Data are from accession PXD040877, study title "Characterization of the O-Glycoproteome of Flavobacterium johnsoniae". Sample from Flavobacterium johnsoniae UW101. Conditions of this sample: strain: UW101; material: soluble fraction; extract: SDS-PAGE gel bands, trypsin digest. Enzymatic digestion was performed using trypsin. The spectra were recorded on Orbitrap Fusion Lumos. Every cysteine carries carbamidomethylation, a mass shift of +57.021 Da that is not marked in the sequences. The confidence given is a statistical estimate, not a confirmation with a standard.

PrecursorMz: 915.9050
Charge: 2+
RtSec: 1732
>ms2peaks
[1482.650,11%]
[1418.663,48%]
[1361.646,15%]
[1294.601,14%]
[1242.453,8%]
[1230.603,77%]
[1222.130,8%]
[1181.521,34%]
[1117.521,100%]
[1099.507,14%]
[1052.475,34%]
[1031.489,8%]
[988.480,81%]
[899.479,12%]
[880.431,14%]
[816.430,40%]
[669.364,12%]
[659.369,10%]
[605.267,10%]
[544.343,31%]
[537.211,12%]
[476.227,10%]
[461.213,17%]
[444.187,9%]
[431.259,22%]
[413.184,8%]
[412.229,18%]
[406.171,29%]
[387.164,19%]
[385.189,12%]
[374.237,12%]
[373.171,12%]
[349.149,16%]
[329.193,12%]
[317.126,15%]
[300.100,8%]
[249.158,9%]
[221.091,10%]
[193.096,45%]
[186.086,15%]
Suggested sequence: GYQGMIEGDFKEM(ox)GPR 99%
Mods: oxidation on M13
Calculated monoisotopic mass: 1829.8077 Da
Precursor error: -6.7 ppm
Intensity explained: 74%
Bonds covered: 10 of 15
Species: Flavobacterium johnsoniae
Residues the ladder does not order: G1-Y2, G8-D9, F10-K11, G14-R16
Peak identities: 1117.521 -> y10-CH4SO, 988.480 -> y9-CH4SO, 1230.603 -> y11-CH4SO, 1418.663 -> y13-CH4SO, 193.096 -> a2, 816.430 -> y7-CH4SO, 1052.475 -> y9, 1181.521 -> y10, 406.171 -> b4, 412.229 -> y4-CH4SO, 349.149 -> b3, 1361.646 -> y12-CH4SO, 317.126 -> int. QGM, 1294.601 -> y11, 880.431 -> y7, 329.193 -> y3, 537.211 -> b5, 669.364 -> y6-CH4SO, 1482.650 -> y13, 476.227 -> y4, 221.091 -> b2, 605.267 -> y5